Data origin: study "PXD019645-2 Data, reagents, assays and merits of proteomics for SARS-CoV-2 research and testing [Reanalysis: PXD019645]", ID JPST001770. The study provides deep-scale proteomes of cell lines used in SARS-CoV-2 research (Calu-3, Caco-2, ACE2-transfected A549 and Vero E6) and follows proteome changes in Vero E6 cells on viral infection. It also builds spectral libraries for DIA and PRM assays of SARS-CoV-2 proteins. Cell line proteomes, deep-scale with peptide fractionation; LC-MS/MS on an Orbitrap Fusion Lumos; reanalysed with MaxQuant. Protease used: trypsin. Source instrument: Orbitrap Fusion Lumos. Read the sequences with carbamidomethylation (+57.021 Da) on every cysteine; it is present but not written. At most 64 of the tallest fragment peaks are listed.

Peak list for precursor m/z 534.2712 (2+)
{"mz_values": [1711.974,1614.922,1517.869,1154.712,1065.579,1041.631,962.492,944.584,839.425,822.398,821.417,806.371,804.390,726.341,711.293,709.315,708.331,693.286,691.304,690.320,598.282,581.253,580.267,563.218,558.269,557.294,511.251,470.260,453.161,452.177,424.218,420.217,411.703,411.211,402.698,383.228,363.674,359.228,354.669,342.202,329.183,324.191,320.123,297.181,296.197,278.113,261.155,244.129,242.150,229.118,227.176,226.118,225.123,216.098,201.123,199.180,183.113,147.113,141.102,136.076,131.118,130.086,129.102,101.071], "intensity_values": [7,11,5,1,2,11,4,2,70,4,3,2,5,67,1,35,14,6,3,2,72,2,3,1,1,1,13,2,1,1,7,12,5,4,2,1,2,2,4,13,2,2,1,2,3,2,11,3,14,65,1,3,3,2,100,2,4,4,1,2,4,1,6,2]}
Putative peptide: DLLQSSYNK
Posterior probability: 0.99
Modifications: none | Elemental formula: C46H74N12O17 | Theoretical neutral mass: 1066.5295 Da
Peak labels: 101.071 -> immonium Q, 129.102 -> y1-H2O, 130.086 -> y1-NH3, 136.076 -> immonium Y, 147.113 -> y1, 199.180 -> int. LL-CO, 201.123 -> a2, 216.098 -> int. QS, 227.176 -> int. LL, 229.118 -> b2, 242.150 -> int. LQ, 244.129 -> y2-NH3, 261.155 -> y2, 278.113 -> int. YN, 324.191 -> b3-H2O, 329.183 -> int. LQS, 342.202 -> b3, 354.669 -> y6-H2O++, 363.674 -> y6++, 411.211 -> y7-H2O++, 411.703 -> y7-NH3++, 420.217 -> y7++, 424.218 -> y3, 452.177 -> int. SSYN, 470.260 -> b4, 511.251 -> y4, 557.294 -> b5, 580.267 -> y5-H2O, 581.253 -> y5-NH3, 598.282 -> y5, 708.331 -> y6-H2O, 709.315 -> y6-NH3, 726.341 -> y6, 821.417 -> y7-H2O, 822.398 -> y7-NH3, 839.425 -> y7